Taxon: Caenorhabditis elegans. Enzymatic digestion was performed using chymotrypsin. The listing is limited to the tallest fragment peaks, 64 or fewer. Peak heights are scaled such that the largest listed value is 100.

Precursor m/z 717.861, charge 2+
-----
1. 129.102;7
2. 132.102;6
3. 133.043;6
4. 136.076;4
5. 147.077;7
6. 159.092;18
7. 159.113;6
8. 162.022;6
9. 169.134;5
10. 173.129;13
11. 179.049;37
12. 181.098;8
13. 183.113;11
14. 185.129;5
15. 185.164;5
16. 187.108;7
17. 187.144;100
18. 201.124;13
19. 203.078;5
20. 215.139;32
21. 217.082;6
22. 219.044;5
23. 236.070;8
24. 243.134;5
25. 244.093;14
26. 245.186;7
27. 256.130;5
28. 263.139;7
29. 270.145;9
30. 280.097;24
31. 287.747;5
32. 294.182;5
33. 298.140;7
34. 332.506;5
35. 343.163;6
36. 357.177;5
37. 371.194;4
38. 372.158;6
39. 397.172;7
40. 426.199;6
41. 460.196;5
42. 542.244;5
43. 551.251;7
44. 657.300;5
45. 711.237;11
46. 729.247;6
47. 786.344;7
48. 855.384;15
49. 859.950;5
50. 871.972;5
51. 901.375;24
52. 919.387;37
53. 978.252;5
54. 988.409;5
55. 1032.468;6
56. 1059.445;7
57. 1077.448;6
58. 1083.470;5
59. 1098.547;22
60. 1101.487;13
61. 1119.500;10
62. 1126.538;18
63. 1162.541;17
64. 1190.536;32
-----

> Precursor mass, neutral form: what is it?
Evaluating 2 × (m/z − 1.00728) gives 1433.707 Da.

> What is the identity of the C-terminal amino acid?
Leucine or isoleucine, i.e. L/I.

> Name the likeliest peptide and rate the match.
- EIM[+15.9949]REEDISAIL - 99%

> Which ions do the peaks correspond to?
132.102 (y1), 215.139 (a2), 243.134 (b2), 245.186 (y2), 372.158 (b3-H2O), 460.196 (b7^2), 551.251 (b9-H2O^2), 657.300 (b5-H2O), 786.344 (b6-H2O), 855.384 (b7-CH4SO), 901.375 (b7-H2O), 919.387 (b7), 1032.468 (b8), 1101.487 (b9-H2O), 1119.500 (b9), 1126.538 (b10-CH4SO), 1162.541 (a10), 1190.536 (b10)

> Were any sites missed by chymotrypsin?
No missed cleavages.